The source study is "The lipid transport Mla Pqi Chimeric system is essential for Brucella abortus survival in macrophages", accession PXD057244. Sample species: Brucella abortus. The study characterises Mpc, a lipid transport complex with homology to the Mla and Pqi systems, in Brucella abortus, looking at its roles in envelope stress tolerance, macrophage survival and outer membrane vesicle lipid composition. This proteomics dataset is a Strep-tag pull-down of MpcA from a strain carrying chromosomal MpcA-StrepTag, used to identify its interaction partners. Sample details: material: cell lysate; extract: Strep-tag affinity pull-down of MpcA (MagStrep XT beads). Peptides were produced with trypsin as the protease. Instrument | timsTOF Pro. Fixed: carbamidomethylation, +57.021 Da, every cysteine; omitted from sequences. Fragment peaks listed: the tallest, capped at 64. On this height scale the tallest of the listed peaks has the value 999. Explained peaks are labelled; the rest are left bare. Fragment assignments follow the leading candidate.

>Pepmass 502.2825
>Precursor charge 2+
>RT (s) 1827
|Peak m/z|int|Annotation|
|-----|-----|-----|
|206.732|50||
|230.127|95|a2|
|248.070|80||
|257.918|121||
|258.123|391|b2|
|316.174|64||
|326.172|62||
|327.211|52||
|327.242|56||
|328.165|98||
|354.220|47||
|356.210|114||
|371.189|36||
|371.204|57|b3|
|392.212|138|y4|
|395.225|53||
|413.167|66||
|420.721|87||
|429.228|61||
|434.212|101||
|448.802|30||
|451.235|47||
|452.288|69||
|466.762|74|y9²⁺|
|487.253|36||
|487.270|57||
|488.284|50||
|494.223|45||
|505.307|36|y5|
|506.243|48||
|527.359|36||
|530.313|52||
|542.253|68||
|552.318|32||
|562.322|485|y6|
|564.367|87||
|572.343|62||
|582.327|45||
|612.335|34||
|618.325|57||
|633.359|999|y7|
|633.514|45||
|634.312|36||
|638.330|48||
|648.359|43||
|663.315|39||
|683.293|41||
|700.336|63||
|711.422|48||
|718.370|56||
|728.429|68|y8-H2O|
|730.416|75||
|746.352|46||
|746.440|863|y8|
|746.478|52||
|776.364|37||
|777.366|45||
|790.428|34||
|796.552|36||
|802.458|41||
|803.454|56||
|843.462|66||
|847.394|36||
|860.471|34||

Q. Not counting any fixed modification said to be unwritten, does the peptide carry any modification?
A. No, none to report.

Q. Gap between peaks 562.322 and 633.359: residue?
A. Observed 71.037, residue mass 71.037, matched to alanine (A).

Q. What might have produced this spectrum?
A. AWIAGISGTK, 0.99